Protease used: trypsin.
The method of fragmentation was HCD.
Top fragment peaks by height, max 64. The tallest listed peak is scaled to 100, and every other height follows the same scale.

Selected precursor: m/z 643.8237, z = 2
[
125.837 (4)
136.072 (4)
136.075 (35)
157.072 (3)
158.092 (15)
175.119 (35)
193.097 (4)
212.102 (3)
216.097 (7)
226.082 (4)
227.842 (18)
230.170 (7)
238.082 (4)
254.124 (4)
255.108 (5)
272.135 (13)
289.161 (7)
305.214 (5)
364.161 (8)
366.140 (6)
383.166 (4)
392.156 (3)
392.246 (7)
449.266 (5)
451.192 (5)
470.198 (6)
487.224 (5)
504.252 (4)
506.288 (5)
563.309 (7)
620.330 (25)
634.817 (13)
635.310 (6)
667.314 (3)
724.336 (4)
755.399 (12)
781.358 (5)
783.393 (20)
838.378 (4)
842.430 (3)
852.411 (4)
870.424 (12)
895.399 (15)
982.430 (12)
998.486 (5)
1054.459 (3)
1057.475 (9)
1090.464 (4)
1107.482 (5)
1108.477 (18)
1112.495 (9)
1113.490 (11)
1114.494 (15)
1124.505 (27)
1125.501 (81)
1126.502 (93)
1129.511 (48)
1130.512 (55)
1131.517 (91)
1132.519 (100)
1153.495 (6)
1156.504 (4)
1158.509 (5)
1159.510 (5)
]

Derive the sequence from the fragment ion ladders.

The precursor has m/z 643.8237 and charge 2+, which gives a neutral mass of 1285.633 Da.

y series (read from the C-terminus; start 19.018, water plus a proton):
y1 175.119: +156.101 = R
y2 289.161: +114.042 = N
y4 504.252: +215.091 = tentatively N + T, or Q + S, order unknown
y5 667.314: +163.062 = Y
y6 724.336: +57.022 = G
y7 781.358: +57.022 = G
y8 838.378: +57.020 = G
y9 895.399: +57.021 = G
Taking the last y ion from MH+ leaves 391.24 = S with the terminal +304.21

b fragments, read from the N-terminus, starting with one proton (1.007):
b1 392.246: +391.239 = S with the terminal +304.21
b2 449.266: +57.020 = G
b3 506.288: +57.022 = G
b4 563.309: +57.021 = G
b5 620.330: +57.021 = G
b6 783.393: +163.063 = Y
b7 870.424: +87.031 = S
b8 998.486: +128.062 = Q
Subtracting water and the last b ion from MH+: 270.14 = tentatively N + R, order unknown

The matched peptide reads [TMTpro]-SGGGGYSQNR and has a calculated mass of 1285.634 Da.

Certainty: very strong
Marked peaks: 175.12 y1+; 289.16 y2+; 504.25 y4+; 667.31 y5+; 724.34 y6+; 781.36 y7+; 838.38 y8+; 895.40 y9+; 392.25 b1+; 449.27 b2+; 506.29 b3+; 563.31 b4+; 620.33 b5+; 783.39 b6+; 870.42 b7+; 998.49 b8+; 158.09 y1-NH3+; 272.14 y2-NH3+; 487.22 y4-NH3+; 852.41 b7-H2O+; 755.40 a6+; 842.43 a7+; 634.82 p-H2O++; 635.31 p-NH3++; 136.08 imm. Y; 305.21 whole tag